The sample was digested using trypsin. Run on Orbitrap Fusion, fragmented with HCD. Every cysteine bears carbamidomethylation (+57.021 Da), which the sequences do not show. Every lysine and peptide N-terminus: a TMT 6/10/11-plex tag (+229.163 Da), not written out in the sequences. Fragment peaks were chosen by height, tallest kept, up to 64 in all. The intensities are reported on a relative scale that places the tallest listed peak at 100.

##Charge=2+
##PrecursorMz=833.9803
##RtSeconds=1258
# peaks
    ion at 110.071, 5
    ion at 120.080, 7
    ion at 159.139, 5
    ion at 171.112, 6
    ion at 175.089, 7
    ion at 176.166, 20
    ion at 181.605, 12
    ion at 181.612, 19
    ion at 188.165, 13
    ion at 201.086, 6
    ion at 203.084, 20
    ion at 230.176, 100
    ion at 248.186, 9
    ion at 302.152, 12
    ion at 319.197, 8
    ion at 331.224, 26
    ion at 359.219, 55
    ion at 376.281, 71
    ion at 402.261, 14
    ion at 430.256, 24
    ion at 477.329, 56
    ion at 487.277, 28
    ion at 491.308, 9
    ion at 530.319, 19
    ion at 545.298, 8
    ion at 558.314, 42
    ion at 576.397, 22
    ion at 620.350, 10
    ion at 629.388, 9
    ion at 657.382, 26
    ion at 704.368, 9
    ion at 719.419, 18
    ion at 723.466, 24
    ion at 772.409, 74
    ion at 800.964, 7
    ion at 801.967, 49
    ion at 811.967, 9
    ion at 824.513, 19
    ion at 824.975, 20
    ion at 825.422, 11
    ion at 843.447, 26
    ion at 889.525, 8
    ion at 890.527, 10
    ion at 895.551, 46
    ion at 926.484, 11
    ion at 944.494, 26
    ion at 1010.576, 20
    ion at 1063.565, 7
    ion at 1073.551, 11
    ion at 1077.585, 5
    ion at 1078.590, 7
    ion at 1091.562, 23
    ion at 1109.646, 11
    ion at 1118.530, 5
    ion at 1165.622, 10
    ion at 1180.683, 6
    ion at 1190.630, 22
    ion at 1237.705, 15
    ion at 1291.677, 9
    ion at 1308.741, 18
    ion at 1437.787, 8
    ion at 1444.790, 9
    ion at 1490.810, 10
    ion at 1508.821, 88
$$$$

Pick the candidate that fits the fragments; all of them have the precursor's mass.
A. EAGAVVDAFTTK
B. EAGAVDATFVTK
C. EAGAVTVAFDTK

The answer is B. Matched b and y ion counts: 14 for A, 22 for B and 14 for C.

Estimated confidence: 99%
Ion assignments:
ion	m/z
y(1)	376.281
y(2)	477.329
y(3)	576.397
y(4)	723.466
y(5)	824.513
y(6)	895.551
y(7)	1010.576
y(8)	1109.646
y(9)	1180.683
y(10)	1237.705
y(11)	1308.741
b(1)	359.219
b(2)	430.256
b(3)	487.277
b(4)	558.314
b(5)	657.382
b(6)	772.409
b(7)	843.447
b(8)	944.494
b(9)	1091.562
b(10)	1190.630
b(11)	1291.677
b(8)-H2O	926.484
b(9)-H2O	1073.551
a(1)	331.224
a(2)	402.261
a(4)	530.319
a(5)	629.388
a(9)	1063.565
precursor-H2O(2+)	824.975
internal-AV	171.112
immonium F	120.080